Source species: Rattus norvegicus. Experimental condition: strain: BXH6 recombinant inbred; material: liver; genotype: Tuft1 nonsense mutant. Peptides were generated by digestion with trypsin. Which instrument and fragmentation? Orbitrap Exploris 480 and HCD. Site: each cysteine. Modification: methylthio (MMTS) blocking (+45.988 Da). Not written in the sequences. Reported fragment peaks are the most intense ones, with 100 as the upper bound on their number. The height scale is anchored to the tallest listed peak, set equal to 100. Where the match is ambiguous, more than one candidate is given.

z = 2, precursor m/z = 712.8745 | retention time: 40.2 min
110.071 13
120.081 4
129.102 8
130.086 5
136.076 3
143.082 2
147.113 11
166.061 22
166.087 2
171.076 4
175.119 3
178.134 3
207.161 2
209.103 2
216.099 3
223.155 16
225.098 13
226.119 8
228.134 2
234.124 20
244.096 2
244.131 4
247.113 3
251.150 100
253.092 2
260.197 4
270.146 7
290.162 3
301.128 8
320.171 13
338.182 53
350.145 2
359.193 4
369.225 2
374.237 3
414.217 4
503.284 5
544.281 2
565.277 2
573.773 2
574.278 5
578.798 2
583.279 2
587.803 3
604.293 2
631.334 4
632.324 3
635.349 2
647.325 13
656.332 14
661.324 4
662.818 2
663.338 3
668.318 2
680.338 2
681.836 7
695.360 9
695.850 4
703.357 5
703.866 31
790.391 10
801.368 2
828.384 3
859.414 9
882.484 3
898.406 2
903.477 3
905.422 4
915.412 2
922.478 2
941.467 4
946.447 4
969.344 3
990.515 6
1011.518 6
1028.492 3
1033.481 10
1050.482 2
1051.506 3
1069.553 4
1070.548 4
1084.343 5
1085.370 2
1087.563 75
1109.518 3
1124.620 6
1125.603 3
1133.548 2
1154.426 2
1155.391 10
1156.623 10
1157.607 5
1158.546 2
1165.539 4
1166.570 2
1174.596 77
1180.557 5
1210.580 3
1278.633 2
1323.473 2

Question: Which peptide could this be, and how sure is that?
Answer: LHSPSLSAEENLK
Confidence: 99%

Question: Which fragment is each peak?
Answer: 110.07 imm. H, 129.10 y1-H2O, 130.09 y1-NH3, 147.11 y1, 223.16 a2, 225.10 HS internal, 228.13 NL internal, 251.15 b2, 260.20 y2, 320.17 b3-H2O, 338.18 b3, 359.19 SLSA internal, 374.24 y3, 503.28 y4, 544.28 y10++, 574.28 b11-H2O++, 578.80 y11-H2O++, 583.28 b11++, 587.80 y11++, 632.32 y5, 635.35 b6, 647.33 y12-H2O++, 656.33 y12++, 703.36 y6, 703.87 p-H2O++, 790.39 y7, 903.48 y8, 990.52 y9, 1051.51 b10, 1069.55 y10-H2O, 1070.55 y10-NH3, 1087.56 y10, 1165.54 b11, 1174.60 y11, 1278.63 b12

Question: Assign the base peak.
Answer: What appears at m/z 251.150 is b2, namely the first 2 residues (LH), charge 1+.

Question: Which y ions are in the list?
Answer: y1, y2, y3, y4, y5, y6, y7, y8, y9, y10, y11 and y12.